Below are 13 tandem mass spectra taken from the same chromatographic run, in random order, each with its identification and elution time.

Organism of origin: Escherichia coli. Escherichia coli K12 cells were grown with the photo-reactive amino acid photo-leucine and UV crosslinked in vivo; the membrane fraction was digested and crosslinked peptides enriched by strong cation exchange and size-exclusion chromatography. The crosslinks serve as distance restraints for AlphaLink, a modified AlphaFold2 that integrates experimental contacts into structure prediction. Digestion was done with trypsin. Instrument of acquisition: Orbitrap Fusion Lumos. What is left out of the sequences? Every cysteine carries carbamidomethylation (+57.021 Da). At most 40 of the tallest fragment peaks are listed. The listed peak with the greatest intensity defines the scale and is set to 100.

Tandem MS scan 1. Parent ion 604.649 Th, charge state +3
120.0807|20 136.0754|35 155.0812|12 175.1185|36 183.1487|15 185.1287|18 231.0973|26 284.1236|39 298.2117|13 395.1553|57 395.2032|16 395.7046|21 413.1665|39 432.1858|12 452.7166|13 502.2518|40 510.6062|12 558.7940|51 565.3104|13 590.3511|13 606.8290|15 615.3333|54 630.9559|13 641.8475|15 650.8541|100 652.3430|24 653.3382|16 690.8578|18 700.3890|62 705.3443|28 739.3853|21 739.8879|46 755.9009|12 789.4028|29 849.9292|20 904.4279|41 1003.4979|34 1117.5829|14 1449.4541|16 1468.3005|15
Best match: [Gln->pyro-Glu]-QATEVALLVDHSKFDR [secure, 99%]
Ion assignments: 650.8541 = y11^2+ | 700.3890 = y12^2+ | 395.1553 = b4-H2O | 615.3333 = y10^2+ | 558.7940 = y9^2+ | 904.4279 = y7 | 502.2518 = y8^2+ | 284.1236 = b3 | 413.1665 = b4 | 175.1185 = y1 | 1003.4979 = y8 | 789.4028 = y6 | 231.0973 = int. TE | 652.3430 = y5 | 120.0807 = imm. F | 185.1287 = int. AL | 395.2032 = y6^2+ | 606.8290 = y10-NH3^2+ | 641.8475 = y11-H2O^2+ | 452.7166 = y7^2+ | 565.3104 = y4 | 298.2117 = int. ALL | 755.9009 = y13-H2O^2+ | 155.0812 = a2
Eluted at 57.2 min

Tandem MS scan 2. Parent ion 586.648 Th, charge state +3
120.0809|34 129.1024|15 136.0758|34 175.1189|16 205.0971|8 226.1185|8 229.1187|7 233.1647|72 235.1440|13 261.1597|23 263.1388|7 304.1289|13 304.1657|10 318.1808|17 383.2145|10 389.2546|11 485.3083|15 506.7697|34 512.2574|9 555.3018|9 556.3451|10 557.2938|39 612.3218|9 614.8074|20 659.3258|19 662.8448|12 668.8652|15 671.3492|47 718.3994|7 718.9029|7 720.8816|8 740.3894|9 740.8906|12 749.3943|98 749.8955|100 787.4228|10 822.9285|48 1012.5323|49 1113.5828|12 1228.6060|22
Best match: IFGVIDTPQKFEAHR [secure, 99%]
Ion assignments: 749.8955 = y13^2+ isotope | 749.3943 = y13^2+ | 233.1647 = a2 | 1012.5323 = y8 | 822.9285 = y14^2+ | 671.3492 = y11^2+ | 557.2938 = y9^2+ | 120.0809 = imm. F | 506.7697 = y8^2+ | 261.1597 = b2 | 1228.6060 = y10 | 614.8074 = y10^2+ | 659.3258 = y5 | 318.1808 = b3 | 175.1189 = y1 | 740.8906 = y13-H2O^2+ isotope | 1113.5828 = y9 | 304.1657 = int. FGV | 787.4228 = y6 | 383.2145 = y3 | 740.3894 = y13-H2O^2+ | 512.2574 = y4 | 720.8816 = y12^2+ | 226.1185 = int. PQ | 205.0971 = int. FG | 229.1187 = int. ID
Eluted at 41.4 min

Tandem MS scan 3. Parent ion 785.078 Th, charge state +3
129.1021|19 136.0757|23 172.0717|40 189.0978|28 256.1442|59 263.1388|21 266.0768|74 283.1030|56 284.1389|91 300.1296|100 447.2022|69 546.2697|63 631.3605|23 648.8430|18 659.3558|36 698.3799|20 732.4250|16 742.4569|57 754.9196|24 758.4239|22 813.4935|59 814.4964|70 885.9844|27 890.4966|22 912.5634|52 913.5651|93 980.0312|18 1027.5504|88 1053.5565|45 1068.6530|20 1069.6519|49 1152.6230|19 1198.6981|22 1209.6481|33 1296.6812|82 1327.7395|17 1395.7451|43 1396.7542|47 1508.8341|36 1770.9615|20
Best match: NGQPWYVLVSGVYASKEEAKK [secure, 99%]
Ion assignments: 300.1296 = b3 | 284.1389 = int. PW | 1027.5504 = y18^2+ | 1296.6812 = y12 | 447.2022 = int. PWY | 546.2697 = int. PWYV | 256.1442 = int. PW-CO | 283.1030 = b3-NH3 | 1396.7542 = y13 isotope | 1053.5565 = y9 | 1395.7451 = y13 | 172.0717 = b2 | 659.3558 = int. PWYVL | 1508.8341 = y14 | 1209.6481 = y11 | 885.9844 = y16^2+ | 754.9196 = y14^2+ | 136.0757 = imm. Y | 890.4966 = y8 | 758.4239 = int. PWYVLV | 263.1388 = int. YV | 698.3799 = y13^2+ | 1770.9615 = y16 | 129.1021 = y1-H2O | 1152.6230 = y10 | 648.8430 = y12^2+ | 732.4250 = y6
Eluted at 53.4 min

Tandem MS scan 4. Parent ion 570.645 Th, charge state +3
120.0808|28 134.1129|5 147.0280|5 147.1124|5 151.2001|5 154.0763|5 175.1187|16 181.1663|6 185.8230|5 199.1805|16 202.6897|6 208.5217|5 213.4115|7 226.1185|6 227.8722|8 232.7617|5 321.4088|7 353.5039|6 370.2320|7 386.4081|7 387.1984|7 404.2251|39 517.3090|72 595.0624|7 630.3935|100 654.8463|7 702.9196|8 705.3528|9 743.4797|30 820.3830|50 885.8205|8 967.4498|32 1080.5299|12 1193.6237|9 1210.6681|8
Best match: KVFDTNDFIIITQR [secure, 99%]
Ion assignments: 630.3935 = y5 | 517.3090 = y4 | 820.3830 = b7 | 404.2251 = y3 | 967.4498 = b8 | 743.4797 = y6 | 120.0808 = imm. F | 175.1187 = y1 | 1080.5299 = b9 | 1193.6237 = b10 | 705.3528 = b6 | 387.1984 = y3-NH3
Eluted at 57.7 min

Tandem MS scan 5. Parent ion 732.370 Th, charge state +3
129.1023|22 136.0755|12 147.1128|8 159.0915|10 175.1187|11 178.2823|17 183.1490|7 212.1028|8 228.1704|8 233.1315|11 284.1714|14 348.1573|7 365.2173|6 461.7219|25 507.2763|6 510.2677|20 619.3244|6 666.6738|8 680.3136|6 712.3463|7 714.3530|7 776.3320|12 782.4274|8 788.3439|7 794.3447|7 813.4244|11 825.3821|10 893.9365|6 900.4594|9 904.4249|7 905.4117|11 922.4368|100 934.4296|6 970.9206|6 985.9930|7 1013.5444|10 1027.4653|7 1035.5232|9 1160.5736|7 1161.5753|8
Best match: VKQGDWVSIM[Oxidation]IPNSNPEHK [secure, 99%]
Ion assignments: 922.4368 = y8 | 461.7219 = y8^2+ | 129.1023 = y1-H2O | 510.2677 = y4 | 284.1714 = y2 | 905.4117 = y8-NH3 | 813.4244 = b7 | 825.3821 = y7 | 1013.5444 = b9 | 159.0915 = imm. W | 1035.5232 = y9 | 900.4594 = b8 | 228.1704 = b2 | 212.1028 = int. PN | 147.1128 = y1 | 1161.5753 = b10 isotope | 904.4249 = y8-H2O | 714.3530 = b6 | 1160.5736 = b10 | 348.1573 = int. SIM[Oxidation] | 507.2763 = b9^2+
Eluted at 40.7 min

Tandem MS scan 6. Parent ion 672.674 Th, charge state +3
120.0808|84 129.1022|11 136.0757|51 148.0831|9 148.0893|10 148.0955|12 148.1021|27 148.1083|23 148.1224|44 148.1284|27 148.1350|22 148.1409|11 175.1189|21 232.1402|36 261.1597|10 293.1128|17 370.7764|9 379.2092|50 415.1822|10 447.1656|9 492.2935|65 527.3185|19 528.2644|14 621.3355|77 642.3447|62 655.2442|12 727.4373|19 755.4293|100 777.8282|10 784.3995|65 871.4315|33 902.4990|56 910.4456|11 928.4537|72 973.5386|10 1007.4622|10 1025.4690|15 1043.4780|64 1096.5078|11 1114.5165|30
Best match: KVDALDLFADGSYELFGR [secure, 99%]
Ion assignments: 755.4293 = b7 | 120.0808 = imm. F | 621.3355 = y5 | 928.4537 = y8 | 784.3995 = y6 | 492.2935 = y4 | 1043.4780 = y9 | 642.3447 = b6 | 902.4990 = b8 | 136.0757 = imm. Y | 379.2092 = y3 | 232.1402 = y2 | 871.4315 = y7 | 1114.5165 = y10 | 175.1189 = y1 | 527.3185 = b5 | 727.4373 = a7 | 293.1128 = int. YE | 1025.4690 = y9-H2O | 1096.5078 = y10-H2O | 910.4456 = y8-H2O | 973.5386 = b9 | 261.1597 = int. LF | 415.1822 = int. DALD
Eluted at 79.5 min

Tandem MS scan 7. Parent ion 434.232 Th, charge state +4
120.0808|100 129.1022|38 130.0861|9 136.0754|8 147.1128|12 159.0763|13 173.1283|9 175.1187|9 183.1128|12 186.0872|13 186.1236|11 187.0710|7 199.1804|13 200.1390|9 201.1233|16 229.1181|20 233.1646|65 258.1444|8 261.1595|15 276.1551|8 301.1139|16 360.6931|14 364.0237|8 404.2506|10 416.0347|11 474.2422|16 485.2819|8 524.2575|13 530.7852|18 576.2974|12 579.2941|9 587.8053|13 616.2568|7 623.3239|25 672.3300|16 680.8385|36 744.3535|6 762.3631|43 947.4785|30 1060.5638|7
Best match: FLLDANLGKGEGDKEK [secure, 99%]
Ion assignments: 120.0808 = imm. F | 233.1646 = a2 | 762.3631 = y7 | 129.1022 = y1-H2O | 680.8385 = y13^2+ | 947.4785 = y9 | 623.3239 = y12^2+ | 229.1181 = int. LD | 530.7852 = y10^2+ | 474.2422 = y9^2+ | 672.3300 = y13-NH3^2+ | 301.1139 = int. DAN | 201.1233 = int. LD-CO | 261.1595 = b2 | 587.8053 = y11^2+ | 159.0763 = int. DA-CO | 186.0872 = int. AN | 147.1128 = y1 | 576.2974 = y5 | 186.1236 = int. GK | 404.2506 = y3 | 579.2941 = y11-NH3^2+ | 130.0861 = y1-NH3 | 276.1551 = y2 | 258.1444 = y2-H2O | 1060.5638 = y10 | 187.0710 = int. DA | 744.3535 = y7-H2O
Eluted at 34.6 min

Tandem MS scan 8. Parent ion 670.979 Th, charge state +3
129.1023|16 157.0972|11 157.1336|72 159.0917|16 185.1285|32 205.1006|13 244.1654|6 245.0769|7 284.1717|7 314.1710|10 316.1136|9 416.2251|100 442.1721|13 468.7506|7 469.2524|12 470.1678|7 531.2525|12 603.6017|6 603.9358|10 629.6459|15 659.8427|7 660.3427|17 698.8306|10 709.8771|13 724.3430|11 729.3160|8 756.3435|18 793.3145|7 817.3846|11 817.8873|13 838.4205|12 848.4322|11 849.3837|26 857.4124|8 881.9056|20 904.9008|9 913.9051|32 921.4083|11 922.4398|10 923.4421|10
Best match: AIEWDEAFKKM[Oxidation]DDPSGR [secure, 99%]
Ion assignments: 416.2251 = y4 | 157.1336 = a2 | 185.1285 = b2 | 913.9051 = y15^2+ | 849.3837 = y14^2+ | 881.9056 = y15-CH4SO^2+ | 756.3435 = y13^2+ | 159.0917 = imm. W | 817.8873 = y14-CH4SO^2+ isotope | 531.2525 = y5 | 817.3846 = y14-CH4SO^2+ | 724.3430 = y13-CH4SO^2+ | 921.4083 = y8 | 314.1710 = b3 | 698.8306 = y12^2+ | 904.9008 = y15-H2O^2+ | 316.1136 = int. DEA | 857.4124 = y8-CH4SO | 729.3160 = y7-CH4SO | 793.3145 = y7 | 245.0769 = int. DE
Eluted at 39.7 min

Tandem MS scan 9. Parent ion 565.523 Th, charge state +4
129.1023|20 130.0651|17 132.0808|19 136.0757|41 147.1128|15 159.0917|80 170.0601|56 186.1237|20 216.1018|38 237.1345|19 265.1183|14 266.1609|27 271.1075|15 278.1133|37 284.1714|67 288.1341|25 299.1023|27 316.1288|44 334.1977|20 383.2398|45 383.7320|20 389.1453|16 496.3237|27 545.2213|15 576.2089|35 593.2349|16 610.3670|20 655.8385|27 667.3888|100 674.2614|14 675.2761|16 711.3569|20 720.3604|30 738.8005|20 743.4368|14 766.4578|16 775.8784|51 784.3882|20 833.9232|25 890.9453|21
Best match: WEYNVQEGKEDDVGNIVHK [secure, 99%]
Ion assignments: 667.3888 = y6 | 159.0917 = imm. W | 284.1714 = y2 | 775.8784 = y14-NH3^2+ | 383.2398 = y3 | 316.1288 = b2 | 136.0757 = imm. Y | 278.1133 = int. YN | 576.2089 = b4-NH3 | 720.3604 = y13^2+ | 655.8385 = y12^2+ | 496.3237 = y4 | 266.1609 = y2-H2O | 288.1341 = a2 | 833.9232 = y15^2+ | 890.9453 = y16^2+ | 738.8005 = b12-NH3^2+ | 610.3670 = y5 | 334.1977 = y6^2+ | 129.1023 = y1-H2O | 784.3882 = y14^2+ | 383.7320 = y7^2+ | 711.3569 = y13-H2O^2+ | 186.1237 = int. GK | 237.1345 = int. VH | 675.2761 = b5-NH3 | 593.2349 = b4 | 766.4578 = y7 | 147.1128 = y1
Eluted at 38.5 min

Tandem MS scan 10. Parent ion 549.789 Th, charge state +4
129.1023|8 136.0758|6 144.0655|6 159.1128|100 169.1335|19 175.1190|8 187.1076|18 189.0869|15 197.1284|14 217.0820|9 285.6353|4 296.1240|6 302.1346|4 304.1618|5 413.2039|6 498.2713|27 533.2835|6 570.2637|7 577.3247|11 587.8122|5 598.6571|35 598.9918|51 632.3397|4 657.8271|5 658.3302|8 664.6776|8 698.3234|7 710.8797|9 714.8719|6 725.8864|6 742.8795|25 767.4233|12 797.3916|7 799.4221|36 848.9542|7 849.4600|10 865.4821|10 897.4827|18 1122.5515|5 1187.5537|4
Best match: SVDTPVIGLKELM[Oxidation]VQHEER [secure, 99%]
Ion assignments: 159.1128 = a2 | 598.9918 = y15^3+ isotope | 799.4221 = y13^2+ | 598.6571 = y15^3+ | 742.8795 = y12^2+ | 169.1335 = int. PV-CO | 897.4827 = y15^2+ | 187.1076 = b2 | 189.0869 = int. DT-CO | 197.1284 = int. PV | 767.4233 = y13-CH4SO^2+ | 849.4600 = y14^2+ isotope | 865.4821 = y15-CH4SO^2+ | 217.0820 = int. DT | 710.8797 = y12-CH4SO^2+ | 175.1190 = y1 | 658.3302 = y10^2+ isotope | 570.2637 = y4 | 848.9542 = y14^2+ | 698.3234 = y5 | 797.3916 = y6 | 533.2835 = y13^3+ | 413.2039 = int. VDTP | 1122.5515 = y9-CH4SO | 304.1618 = y2 | 657.8271 = y10^2+ | 285.6353 = y4^2+ | 632.3397 = y16^3+ | 302.1346 = b3
Eluted at 43.8 min

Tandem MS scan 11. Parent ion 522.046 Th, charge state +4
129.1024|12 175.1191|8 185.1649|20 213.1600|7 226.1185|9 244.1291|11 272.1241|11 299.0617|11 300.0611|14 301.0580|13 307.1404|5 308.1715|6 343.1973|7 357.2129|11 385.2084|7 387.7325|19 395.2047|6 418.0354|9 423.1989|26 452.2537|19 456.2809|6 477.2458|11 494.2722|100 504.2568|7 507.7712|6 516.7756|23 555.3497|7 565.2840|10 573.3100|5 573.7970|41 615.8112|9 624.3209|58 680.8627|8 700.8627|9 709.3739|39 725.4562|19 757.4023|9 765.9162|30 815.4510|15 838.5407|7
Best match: LVDKVIGITNEEAISTARR [secure, 99%]
Ion assignments: 624.3209 = y11^2+ | 573.7970 = y10^2+ | 709.3739 = y13^2+ | 765.9162 = y14^2+ | 516.7756 = y9^2+ | 185.1649 = a2 | 725.4562 = b7 | 452.2537 = y8^2+ | 387.7325 = y7^2+ | 815.4510 = y15^2+ | 244.1291 = int. DK | 565.2840 = y10-NH3^2+ | 700.8627 = y13-NH3^2+ | 615.8112 = y11-NH3^2+ | 757.4023 = y14-NH3^2+ | 175.1191 = y1 | 680.8627 = y12^2+ | 555.3497 = b5 | 213.1600 = b2 | 343.1973 = int. VDK | 838.5407 = b8 | 456.2809 = b4 | 507.7712 = y9-H2O^2+ | 573.3100 = y5-NH3
Eluted at 39.7 min

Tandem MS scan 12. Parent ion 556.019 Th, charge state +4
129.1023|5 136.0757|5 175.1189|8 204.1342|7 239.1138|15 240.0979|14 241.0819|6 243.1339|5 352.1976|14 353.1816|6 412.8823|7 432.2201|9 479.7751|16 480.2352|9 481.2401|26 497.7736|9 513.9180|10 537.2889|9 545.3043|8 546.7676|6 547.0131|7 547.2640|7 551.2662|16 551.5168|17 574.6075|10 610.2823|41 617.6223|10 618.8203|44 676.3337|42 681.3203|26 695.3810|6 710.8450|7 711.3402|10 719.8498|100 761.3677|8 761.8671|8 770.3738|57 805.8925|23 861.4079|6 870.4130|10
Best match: [Gln->pyro-Glu]-QQIEEATSDYDREKLQER [probable, 90%]
Ion assignments: 719.8498 = y11^2+ | 770.3738 = y12^2+ | 618.8203 = y9^2+ | 676.3337 = y10^2+ | 805.8925 = y13^2+ | 551.5168 = precursor-H2O^4+ | 479.7751 = y7^2+ | 240.0979 = b2 | 513.9180 = y12^3+ | 711.3402 = y11-NH3^2+ | 870.4130 = y14^2+ | 480.2352 = y11^3+ | 537.2889 = y8^2+ | 432.2201 = y3 | 175.1189 = y1 | 761.8671 = y12-NH3^2+ | 761.3677 = y12-H2O^2+ | 545.3043 = y4 | 412.8823 = y9^3+ | 710.8450 = y11-H2O^2+ | 353.1816 = b3 | 861.4079 = y14-H2O^2+ | 136.0757 = imm. Y | 243.1339 = int. IE
Eluted at 27.0 min

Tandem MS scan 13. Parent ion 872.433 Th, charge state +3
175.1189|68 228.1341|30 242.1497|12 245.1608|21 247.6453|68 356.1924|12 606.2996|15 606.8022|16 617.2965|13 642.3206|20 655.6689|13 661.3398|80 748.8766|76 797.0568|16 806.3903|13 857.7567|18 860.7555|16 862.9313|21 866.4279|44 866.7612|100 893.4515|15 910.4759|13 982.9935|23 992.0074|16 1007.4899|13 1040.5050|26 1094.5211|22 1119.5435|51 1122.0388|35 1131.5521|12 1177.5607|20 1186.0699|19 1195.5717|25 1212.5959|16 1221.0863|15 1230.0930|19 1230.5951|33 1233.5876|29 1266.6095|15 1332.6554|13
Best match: GGIQYDTRLDNVATSNSSIEYRR [secure, 99%]
Ion assignments: 866.7612 = precursor-NH3^3+ | 748.8766 = y13^2+ | 175.1189 = y1 | 247.6453 = y3^2+ | 1119.5435 = b10 | 866.4279 = precursor-H2O^3+ | 1122.0388 = y19-NH3^2+ | 228.1341 = b3 | 1233.5876 = b11 | 1040.5050 = y18-NH3^2+ | 1195.5717 = y10-NH3 | 982.9935 = y17-NH3^2+ | 1094.5211 = y9-NH3 | 862.9313 = y15^2+ | 642.3206 = y11^2+ | 1186.0699 = y20-NH3^2+ | 606.8022 = y10^2+ | 1212.5959 = y10 | 1221.0863 = b22^2+ | 893.4515 = y7-NH3 | 1266.6095 = y11-NH3 | 606.2996 = y4-NH3 | 1007.4899 = y8-NH3 | 1332.6554 = b12 | 806.3903 = y14^2+ | 617.2965 = b11^2+ | 910.4759 = y7 | 242.1497 = int. IQ | 356.1924 = b4
Eluted at 39.3 min